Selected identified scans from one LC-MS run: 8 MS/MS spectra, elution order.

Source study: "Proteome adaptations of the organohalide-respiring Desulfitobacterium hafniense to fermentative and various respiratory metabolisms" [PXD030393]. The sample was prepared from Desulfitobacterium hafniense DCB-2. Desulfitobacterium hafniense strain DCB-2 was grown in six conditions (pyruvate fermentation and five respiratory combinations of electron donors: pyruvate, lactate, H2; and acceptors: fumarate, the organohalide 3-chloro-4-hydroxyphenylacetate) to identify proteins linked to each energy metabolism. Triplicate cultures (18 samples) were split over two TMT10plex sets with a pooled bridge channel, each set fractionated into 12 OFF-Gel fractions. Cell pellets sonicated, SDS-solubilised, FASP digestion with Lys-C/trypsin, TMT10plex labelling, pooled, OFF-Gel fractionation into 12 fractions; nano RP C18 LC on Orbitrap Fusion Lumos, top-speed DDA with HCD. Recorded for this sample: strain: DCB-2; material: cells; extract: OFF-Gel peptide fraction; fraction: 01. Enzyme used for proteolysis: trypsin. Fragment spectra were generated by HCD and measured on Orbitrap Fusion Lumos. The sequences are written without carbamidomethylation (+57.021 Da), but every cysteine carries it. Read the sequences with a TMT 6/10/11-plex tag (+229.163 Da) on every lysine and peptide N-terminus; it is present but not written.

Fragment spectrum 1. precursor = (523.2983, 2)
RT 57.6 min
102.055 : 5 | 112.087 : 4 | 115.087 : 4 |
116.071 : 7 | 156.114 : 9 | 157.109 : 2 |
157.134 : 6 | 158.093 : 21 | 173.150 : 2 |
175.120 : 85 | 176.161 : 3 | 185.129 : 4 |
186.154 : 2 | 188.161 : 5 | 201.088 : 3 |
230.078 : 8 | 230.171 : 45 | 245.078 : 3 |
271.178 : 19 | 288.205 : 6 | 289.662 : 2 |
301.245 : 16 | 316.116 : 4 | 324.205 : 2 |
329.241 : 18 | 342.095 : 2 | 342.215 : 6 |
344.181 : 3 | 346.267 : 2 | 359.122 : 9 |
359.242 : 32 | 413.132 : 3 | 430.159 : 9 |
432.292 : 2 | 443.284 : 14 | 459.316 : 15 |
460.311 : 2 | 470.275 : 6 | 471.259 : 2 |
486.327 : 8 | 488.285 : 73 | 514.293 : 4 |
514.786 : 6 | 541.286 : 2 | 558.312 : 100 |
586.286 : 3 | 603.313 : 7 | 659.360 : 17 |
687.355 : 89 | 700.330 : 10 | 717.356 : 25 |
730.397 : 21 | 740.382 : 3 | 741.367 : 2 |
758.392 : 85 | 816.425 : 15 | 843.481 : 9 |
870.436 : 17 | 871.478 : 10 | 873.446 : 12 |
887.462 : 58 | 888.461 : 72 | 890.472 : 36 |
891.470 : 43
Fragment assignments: 558.312 [b3] | 687.355 [b4] | 175.120 [y1] | 758.392 [b5] | 488.285 [y4] | 230.171 [whole tag] | 359.242 [y3] | 717.356 [y6] | 158.093 [y1-NH3] | 730.397 [a5] | 271.178 [y2-NH3] | 329.241 [b1] | 659.360 [a4] | 301.245 [a1] | 443.284 [b2] | 871.478 [b6] | 700.330 [y6-NH3] | 843.481 [a6] | 430.159 [NDEA internal] | 359.122 [NDE internal] | 230.078 [ND internal] | 603.313 [y5] | 470.275 [y4-H2O] | 514.786 [precursor-NH3 2+] | 288.205 [y2] | 342.215 [y3-NH3] | 157.134 [AL-CO internal] | 102.055 [imm(E)] | 112.087 [imm(R-NH3)] | 514.293 [precursor-H2O 2+] | 316.116 [DEA internal] | 185.129 [AL internal] | 245.078 [DE internal] | 201.088 [EA internal] | 740.382 [b5-H2O] | 586.286 [y5-NH3] | 541.286 [b3-NH3] | 471.259 [y4-NH3] | 157.109 [y1-H2O] | 741.367 [b5-NH3]
Rank 1: VNDEALR, probability 99%
Precursor error: +5.1 ppm
Matched intensity: 71%
From protein: DNA topoisomerase 3 (topB, B8FZ29)
Protein positions: 497-503
Observed mass: 1044.582 Da
Order taken from the database: none

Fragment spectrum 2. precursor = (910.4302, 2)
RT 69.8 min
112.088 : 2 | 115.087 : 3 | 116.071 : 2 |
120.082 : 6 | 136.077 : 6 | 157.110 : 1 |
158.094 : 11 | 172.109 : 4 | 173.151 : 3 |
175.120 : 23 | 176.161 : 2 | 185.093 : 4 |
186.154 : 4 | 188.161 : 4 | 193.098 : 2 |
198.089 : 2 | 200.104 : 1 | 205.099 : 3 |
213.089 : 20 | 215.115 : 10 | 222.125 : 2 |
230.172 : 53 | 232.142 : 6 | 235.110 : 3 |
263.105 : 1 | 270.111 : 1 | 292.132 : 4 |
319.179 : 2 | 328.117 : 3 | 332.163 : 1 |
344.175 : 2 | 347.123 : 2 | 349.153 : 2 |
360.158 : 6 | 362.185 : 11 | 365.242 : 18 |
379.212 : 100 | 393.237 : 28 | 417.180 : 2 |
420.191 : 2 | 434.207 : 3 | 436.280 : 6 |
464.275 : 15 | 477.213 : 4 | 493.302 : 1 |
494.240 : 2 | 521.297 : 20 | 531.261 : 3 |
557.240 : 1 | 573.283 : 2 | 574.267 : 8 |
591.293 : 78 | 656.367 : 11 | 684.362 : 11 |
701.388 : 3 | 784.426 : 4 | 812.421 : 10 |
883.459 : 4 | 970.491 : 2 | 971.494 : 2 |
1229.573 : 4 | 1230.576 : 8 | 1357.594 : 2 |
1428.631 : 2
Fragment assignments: 379.212 [y3] | 591.293 [y5] | 230.172 [whole tag] | 393.237 [b1] | 175.120 [y1] | 213.089 [DP internal] | 521.297 [b3] | 365.242 [a1] | 464.275 [b2] | 684.362 [b4] | 656.367 [a4] | 362.185 [y3-NH3] | 158.094 [y1-NH3] | 812.421 [b5] | 215.115 [y2-NH3] | 574.267 [y5-NH3] | 436.280 [a2] | 136.077 [imm(Y)] | 360.158 [PDF internal] | 232.142 [y2] | 120.082 [imm(F)] | 477.213 [y4-NH3] | 185.093 [DP-CO internal] | 1229.573 [b10] | 883.459 [b6] | 172.109 [QA-CO internal] | 292.132 [YQ internal] | 784.426 [a5] | 205.099 [FG internal] | 235.110 [DF-CO internal] | 328.117 [DPD internal] | 494.240 [y4] | 417.180 [y8-NH3 2+] | 112.088 [imm(R-NH3)] | 971.494 [b7 13C] | 970.491 [b7] | 347.123 [SGSD internal] | 573.283 [y5-H2O] | 349.153 [GYQ internal] | 420.191 [AGYQ internal] | 263.105 [DF internal] | 157.110 [y1-H2O] | 493.302 [a3] | 200.104 [QA internal]
Rank 1: YAGYQASGSDPDFGR, probability 99%
Precursor error: +4.5 ppm
Matched intensity: 91%
From protein: Urocanate reductase (Dhaf_4309, B8FUP4)
Protein positions: 384-398
Observed mass: 1818.846 Da
Order taken from the database: G8-D10

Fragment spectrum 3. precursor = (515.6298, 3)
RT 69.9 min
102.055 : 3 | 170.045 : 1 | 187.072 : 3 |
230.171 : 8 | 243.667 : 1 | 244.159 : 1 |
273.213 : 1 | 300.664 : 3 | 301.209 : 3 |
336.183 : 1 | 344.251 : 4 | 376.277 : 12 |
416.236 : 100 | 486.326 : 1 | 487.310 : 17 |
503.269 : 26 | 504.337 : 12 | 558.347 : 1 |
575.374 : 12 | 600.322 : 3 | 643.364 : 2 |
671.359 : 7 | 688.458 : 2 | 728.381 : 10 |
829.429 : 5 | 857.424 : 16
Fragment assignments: 503.269 [b3] | 487.310 [y2-NH3] | 857.424 [b7] | 575.374 [y3] | 504.337 [y2] | 376.277 [y1] | 728.381 [b6] | 230.171 [whole tag] | 671.359 [b5] | 829.429 [a7] | 187.072 [GE internal] | 600.322 [b4] | 102.055 [imm(E)] | 643.364 [a5] | 688.458 [y4] | 244.159 [y2-NH3 2+] | 558.347 [y3-NH3] | 486.326 [y2-H2O]
Rank 1: TGDPAGELAQK, probability 99%
Precursor error: +4.1 ppm
Matched intensity: 55%
From protein: Transcriptional regulator, MerR family (Dhaf_1083, B8FZR9)
Protein positions: 183-193
Observed mass: 1543.868 Da
Order taken from the database: T1-D3

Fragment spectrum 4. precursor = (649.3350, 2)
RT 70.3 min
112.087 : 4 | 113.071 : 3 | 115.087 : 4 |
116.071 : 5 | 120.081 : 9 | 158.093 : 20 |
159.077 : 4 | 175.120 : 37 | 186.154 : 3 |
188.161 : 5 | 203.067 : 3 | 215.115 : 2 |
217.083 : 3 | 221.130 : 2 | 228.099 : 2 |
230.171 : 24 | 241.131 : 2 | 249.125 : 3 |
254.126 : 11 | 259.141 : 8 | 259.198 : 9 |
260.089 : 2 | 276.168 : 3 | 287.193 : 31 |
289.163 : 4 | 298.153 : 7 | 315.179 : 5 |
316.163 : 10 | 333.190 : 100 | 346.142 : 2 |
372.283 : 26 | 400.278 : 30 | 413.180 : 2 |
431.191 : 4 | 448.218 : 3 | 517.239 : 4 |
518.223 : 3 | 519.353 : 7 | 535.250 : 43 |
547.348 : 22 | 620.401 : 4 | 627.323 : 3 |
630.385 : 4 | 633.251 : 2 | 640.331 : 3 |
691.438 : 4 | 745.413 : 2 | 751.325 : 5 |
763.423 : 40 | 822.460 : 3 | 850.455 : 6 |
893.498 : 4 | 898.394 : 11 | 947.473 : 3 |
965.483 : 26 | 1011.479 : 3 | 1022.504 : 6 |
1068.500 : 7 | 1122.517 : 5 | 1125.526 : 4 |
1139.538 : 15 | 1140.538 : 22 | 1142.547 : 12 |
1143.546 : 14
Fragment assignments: 333.190 [y3] | 535.250 [y5] | 763.423 [b5] | 175.120 [y1] | 287.193 [b1] | 400.278 [b2] | 965.483 [b7] | 372.283 [a2] | 230.171 [whole tag] | 547.348 [b3] | 158.093 [y1-NH3] | 898.394 [y8] | 316.163 [y3-NH3] | 120.081 [imm(F)] | 259.198 [a1] | 259.141 [y2-NH3] | 519.353 [a3] | 1022.504 [b8] | 850.455 [b6] | 751.325 [y7] | 315.179 [y3-H2O] | 159.077 [GT internal] | 431.191 [y4-NH3] | 630.385 [b4-H2O] | 517.239 [y5-H2O] | 112.087 [imm(R-NH3)] | 1011.479 [y9] | 217.083 [TD internal] | 203.067 [DS internal] | 276.168 [y2] | 249.125 [FT internal] | 448.218 [y4] | 518.223 [y5-NH3] | 947.473 [b7-H2O] | 640.331 [precursor-H2O 2+] | 822.460 [a6] | 260.089 [SDG internal] | 633.251 [y6-NH3] | 221.130 [FT-CO internal] | 745.413 [b5-H2O]
Rank 1: GIFTDSDGTR, probability 99%
Precursor error: +3.2 ppm
Matched intensity: 79%
From protein: Cupin 2 conserved barrel domain protein (Dhaf_0788, B8FWW6)
Protein positions: 68-77
Observed mass: 1296.655 Da
Order taken from the database: T4-D5

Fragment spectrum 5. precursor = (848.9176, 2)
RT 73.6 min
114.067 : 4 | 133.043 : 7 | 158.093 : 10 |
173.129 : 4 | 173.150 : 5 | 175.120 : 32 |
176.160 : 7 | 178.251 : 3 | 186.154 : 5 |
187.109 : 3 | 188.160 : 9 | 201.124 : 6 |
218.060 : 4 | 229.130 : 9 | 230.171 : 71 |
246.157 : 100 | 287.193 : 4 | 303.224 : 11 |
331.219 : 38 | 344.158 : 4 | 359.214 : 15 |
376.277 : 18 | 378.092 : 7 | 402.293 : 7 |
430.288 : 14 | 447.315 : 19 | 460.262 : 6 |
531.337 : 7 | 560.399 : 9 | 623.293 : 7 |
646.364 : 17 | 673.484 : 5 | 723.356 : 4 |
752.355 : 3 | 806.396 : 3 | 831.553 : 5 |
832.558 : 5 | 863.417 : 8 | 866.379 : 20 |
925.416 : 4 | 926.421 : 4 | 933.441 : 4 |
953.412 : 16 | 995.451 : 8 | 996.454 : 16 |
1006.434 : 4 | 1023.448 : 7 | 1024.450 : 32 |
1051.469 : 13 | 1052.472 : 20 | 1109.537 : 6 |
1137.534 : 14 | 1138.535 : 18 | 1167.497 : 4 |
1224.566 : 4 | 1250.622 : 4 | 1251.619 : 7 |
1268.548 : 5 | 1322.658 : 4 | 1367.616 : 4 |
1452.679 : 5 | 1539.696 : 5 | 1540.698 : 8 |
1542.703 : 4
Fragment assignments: 246.157 [y2] | 230.171 [whole tag] | 331.219 [b1] | 175.120 [y1] | 646.364 [b4] | 430.288 [b2] | 1051.469 [y9] | 303.224 [a1] | 158.093 [y1-NH3] | 229.130 [y2-NH3] | 863.417 [b6] | 995.451 [a7] | 1023.448 [b7] | 133.043 [imm(C(cam))] | 402.293 [a2] | 531.337 [b3] | 378.092 [CGC internal] | 344.158 [y3-NH3] | 806.396 [b5]
Rank 1: TVTDCGCLSIDAR, probability 99%
Precursor error: +4.9 ppm
Matched intensity: 50%
From protein: DUF1573 domain-containing protein (Dhaf_0391, B8G1T5)
Protein positions: 43-55
Observed mass: 1695.821 Da
Order taken from the database: L8-D11

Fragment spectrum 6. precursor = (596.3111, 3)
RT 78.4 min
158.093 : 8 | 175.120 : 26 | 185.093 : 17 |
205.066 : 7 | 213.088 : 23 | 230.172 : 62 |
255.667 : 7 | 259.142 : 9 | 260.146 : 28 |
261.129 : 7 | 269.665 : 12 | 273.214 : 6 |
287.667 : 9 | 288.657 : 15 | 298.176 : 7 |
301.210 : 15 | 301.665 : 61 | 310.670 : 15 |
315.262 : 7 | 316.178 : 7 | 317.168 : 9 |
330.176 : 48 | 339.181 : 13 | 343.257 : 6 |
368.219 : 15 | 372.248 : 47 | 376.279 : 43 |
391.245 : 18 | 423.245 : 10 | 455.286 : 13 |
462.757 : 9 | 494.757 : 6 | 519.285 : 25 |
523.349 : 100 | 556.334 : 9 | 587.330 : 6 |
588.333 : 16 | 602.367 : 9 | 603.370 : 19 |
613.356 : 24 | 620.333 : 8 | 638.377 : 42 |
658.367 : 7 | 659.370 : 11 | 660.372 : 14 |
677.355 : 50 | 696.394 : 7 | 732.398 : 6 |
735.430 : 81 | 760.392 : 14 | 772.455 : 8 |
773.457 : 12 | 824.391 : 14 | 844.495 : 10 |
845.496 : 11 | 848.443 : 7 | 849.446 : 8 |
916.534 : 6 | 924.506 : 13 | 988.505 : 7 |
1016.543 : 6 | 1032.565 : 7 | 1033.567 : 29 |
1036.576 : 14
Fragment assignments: 523.349 [y2] | 735.430 [y4] | 230.172 [whole tag] | 677.355 [b5] | 372.248 [b2] | 376.279 [y1] | 638.377 [y3] | 519.285 [b3] | 613.356 [b5-CH4SO] | 368.219 [y4 2+] | 301.210 [b1] | 824.391 [b6] | 760.392 [b6-CH4SO] | 455.286 [b3-CH4SO] | 556.334 [b4-CH4SO] | 620.333 [b4] | 988.505 [b8-CH4SO] | 273.214 [a1]
Rank 1: AAM(+15.99)TGM(+15.99)LDPDFK, probability 99%
Precursor error: +3.8 ppm
Matched intensity: 49%
From protein: Translation initiation factor IF-2 (infB, Q24UI6)
Protein positions: 862-873
Observed mass: 1785.911 Da
Order taken from the database: L7-D8

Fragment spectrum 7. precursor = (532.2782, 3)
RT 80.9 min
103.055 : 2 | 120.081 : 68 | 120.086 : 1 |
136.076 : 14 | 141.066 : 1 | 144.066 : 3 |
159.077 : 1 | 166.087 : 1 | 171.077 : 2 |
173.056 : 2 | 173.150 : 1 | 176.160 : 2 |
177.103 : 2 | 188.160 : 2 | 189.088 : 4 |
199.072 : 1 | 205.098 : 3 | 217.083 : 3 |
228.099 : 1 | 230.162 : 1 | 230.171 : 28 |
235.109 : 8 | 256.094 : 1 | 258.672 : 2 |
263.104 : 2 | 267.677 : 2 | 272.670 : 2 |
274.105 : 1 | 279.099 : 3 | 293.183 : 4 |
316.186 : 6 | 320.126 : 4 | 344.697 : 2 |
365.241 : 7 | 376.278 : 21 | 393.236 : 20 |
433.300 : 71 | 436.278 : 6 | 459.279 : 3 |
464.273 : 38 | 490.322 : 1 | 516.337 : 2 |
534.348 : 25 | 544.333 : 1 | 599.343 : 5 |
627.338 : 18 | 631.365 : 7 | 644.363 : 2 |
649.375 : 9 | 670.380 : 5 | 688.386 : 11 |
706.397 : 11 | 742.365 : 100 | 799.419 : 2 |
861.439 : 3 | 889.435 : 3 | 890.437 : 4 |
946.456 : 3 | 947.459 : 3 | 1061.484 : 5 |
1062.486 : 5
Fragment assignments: 742.365 [b4] | 433.300 [y2] | 120.081 [imm(F)] | 464.273 [b2] | 230.171 [whole tag] | 534.348 [y3] | 376.278 [y1] | 393.236 [b1] | 627.338 [b3] | 136.076 [imm(Y)] | 688.386 [y5-H2O] | 706.397 [y5] | 649.375 [y4] | 235.109 [AY internal] | 365.241 [a1] | 631.365 [y4-H2O] | 436.278 [a2] | 316.186 [y4-H2O 2+] | 599.343 [a3] | 1062.486 [b7 13C] | 1061.484 [b7] | 189.088 [DT-CO internal] | 320.126 [DFG internal] | 890.437 [b5 13C] | 947.459 [b6 13C] | 889.435 [b5] | 946.456 [b6] | 861.439 [a5] | 205.098 [FG internal] | 217.083 [DT internal] | 279.099 [YD internal] | 516.337 [y3-H2O] | 267.677 [y3 2+] | 344.697 [y5-H2O 2+] | 177.103 [FG-CO internal] | 263.104 [DF internal] | 258.672 [y3-H2O 2+] | 173.056 [GD internal] | 199.072 [DT-H2O internal] | 256.094 [GDT-H2O internal] | 159.077 [TG internal] | 141.066 [TG-H2O internal] | 274.105 [GDT internal]
Rank 1: YAYDFGDTGK, probability 99%
Precursor error: +2.9 ppm
Matched intensity: 94%
From protein: tryptophan synthase (Dhaf_0861, B8FX38)
Protein positions: 308-317
Observed mass: 1593.813 Da
Order taken from the database: none

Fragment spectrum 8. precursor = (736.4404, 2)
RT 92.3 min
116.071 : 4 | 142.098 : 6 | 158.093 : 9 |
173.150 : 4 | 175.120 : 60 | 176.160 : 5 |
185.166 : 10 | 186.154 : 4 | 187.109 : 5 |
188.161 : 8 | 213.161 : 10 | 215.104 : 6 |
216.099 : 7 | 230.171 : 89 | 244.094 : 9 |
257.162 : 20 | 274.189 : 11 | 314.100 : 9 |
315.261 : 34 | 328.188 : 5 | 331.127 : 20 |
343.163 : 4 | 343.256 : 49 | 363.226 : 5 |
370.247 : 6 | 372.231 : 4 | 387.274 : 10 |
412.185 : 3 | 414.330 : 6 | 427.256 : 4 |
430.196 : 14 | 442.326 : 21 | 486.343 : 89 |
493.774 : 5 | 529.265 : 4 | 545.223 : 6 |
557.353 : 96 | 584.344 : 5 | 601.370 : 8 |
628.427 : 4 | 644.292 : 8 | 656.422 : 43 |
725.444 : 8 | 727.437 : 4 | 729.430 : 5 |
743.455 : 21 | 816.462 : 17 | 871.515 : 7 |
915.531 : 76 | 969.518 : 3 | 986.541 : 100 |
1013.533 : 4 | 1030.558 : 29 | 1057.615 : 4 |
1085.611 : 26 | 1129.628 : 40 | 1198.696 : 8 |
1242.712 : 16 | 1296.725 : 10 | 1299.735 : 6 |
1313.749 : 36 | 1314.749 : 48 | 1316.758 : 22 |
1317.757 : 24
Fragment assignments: 986.541 [b7] | 557.353 [b3] | 486.343 [y4] | 230.171 [whole tag] | 915.531 [y8] | 175.120 [y1] | 343.256 [b1] | 656.422 [b4] | 1129.628 [y10] | 315.261 [a1] | 1030.558 [y9] | 1085.611 [b8] | 442.326 [b2] | 743.455 [b5] | 331.127 [SQD internal] | 257.162 [y2-NH3] | 816.462 [y7] | 430.196 [DVSQ internal] | 274.189 [y2] | 387.274 [y3] | 213.161 [VI internal] | 185.166 [VI-CO internal] | 244.094 [QD internal] | 158.093 [y1-NH3] | 725.444 [b5-H2O] | 1198.696 [b9] | 601.370 [y5] | 871.515 [b6] | 216.099 [SQ internal] | 215.104 [VD internal] | 414.330 [a2] | 370.247 [y3-NH3] | 187.109 [VS internal] | 729.430 [y6] | 328.188 [DVI internal] | 584.344 [y5-NH3] | 727.437 [precursor-H2O 2+] | 1013.533 [y9-NH3] | 343.163 [QDV internal] | 1057.615 [a8] | 427.256 [DVIV internal] | 628.427 [a4] | 969.518 [b7-NH3]
Rank 1: LVDVSQDVIVR, probability 99%
Precursor error: +3.6 ppm
Matched intensity: 81%
From protein: DNA-directed RNA polymerase subunit beta' (rpoC, Q250N9)
Protein positions: 766-776
Observed mass: 1470.866 Da
Order taken from the database: none